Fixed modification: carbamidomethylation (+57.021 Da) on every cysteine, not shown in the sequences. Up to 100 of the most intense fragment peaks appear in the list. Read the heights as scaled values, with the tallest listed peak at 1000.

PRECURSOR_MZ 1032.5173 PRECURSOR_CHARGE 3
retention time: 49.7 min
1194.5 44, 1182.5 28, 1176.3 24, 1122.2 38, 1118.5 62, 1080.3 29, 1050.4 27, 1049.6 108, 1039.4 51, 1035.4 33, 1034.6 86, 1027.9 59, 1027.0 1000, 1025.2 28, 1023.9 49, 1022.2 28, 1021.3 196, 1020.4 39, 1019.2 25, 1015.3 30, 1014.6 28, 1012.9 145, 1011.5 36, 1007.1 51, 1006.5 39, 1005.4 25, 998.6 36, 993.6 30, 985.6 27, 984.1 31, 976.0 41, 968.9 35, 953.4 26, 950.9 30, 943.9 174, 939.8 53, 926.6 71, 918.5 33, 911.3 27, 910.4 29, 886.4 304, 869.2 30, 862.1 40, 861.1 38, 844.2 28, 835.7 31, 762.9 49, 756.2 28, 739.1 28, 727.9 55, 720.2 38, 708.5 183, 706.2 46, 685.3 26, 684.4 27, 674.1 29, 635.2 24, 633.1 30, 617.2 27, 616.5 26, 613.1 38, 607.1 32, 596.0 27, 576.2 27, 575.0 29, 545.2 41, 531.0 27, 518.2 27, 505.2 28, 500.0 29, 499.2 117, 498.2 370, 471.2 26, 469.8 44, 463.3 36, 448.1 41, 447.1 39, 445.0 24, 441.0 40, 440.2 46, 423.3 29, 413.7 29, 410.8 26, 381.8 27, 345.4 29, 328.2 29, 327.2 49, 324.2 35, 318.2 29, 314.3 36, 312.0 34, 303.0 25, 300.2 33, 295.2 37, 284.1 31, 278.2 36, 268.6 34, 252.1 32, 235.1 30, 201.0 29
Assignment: QGYRENLHPDDLIEGYRELLADSVHR, 99%
Elemental formula: C134H207N41O44
Monoisotopic mass: 3094.5221 Da
Precursor error: +2.6 ppm
Matched intensity: 23%
Cleavages seen: 7 of 25
From protein: Asparagine synthetase [glutamine-hydrolyzing] 2 (asnH, P42113)
Position in protein: 237-262
Taxon: Bacillus subtilis
Observed mass: 3094.530 Da
Order not shown by the fragments: Q1-R4, E5-H8, P9-D10, L12-E14, G15-L20, A21-D22, S23-R26
Peak annotations: 498.2 y4+; 886.4 y15++; 708.5 y12++; 943.9 y16++; 499.2 y4+ isotope; 1049.6 y18++; 998.6 b8+; 505.2 b4+; 684.4 y6+

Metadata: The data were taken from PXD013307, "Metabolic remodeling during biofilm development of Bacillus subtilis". The sample derives from Bacillus subtilis subsp. subtilis NCIB 3610 = ATCC 6051 = DSM 10. Sample conditions: strain: NCIB 3610; material: pellicle biofilm cells; time: 32 h. Protease: trypsin. Note that fragmentation was by HCD. Fragments were measured at unit resolution, so match them within 0.5 m/z.